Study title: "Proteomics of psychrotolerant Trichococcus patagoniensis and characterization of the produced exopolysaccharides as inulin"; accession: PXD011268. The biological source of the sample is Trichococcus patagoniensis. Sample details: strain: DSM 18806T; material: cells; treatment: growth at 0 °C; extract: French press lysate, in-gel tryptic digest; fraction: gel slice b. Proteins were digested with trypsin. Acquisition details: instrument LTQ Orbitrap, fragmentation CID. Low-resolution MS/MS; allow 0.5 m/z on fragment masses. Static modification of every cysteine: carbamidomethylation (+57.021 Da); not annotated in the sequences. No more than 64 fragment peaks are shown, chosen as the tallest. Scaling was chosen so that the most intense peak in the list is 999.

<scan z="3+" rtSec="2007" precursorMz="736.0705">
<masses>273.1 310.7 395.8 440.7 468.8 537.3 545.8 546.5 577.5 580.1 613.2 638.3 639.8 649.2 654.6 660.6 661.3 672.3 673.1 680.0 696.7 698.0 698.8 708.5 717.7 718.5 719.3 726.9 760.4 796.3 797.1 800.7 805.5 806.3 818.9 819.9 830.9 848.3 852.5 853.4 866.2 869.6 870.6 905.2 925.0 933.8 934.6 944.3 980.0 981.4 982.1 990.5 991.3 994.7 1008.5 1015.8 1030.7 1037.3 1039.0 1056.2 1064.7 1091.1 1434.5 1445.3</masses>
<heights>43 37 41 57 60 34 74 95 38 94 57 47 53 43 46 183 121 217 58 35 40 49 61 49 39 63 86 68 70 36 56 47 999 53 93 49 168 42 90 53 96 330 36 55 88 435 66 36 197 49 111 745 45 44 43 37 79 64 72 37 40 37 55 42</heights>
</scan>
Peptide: LIIEKPFGRDFASADALNTK
Certainty: 0.99
Could also be: none in contention
Modifications: none; Formula: C100H160N26O30; Theoretical neutral mass: 2205.1794 Da; Precursor error: +4.7 ppm; Intensity explained: 51%; Bonds covered: 8 of 19; From protein: Glucose-6-phosphate 1-dehydrogenase (zwf, A0A2T5ILC9); Location: 145-164; Taxon: Trichococcus patagoniensis; Neutral mass: 2205.190 Da; Residues the ladder does not order: P6-D15, L17-N18
Peak identities: 546.5 -> y5; 580.1 -> y16^3+; 805.5 -> y15^2+; 830.9 -> b15^2+; 866.2 -> b16^2+; 869.6 -> y16^2+; 925.0 -> y17-H2O^2+; 933.8 -> y17^2+; 980.0 -> b18^2+; 990.5 -> y18^2+; 1030.7 -> b19^2+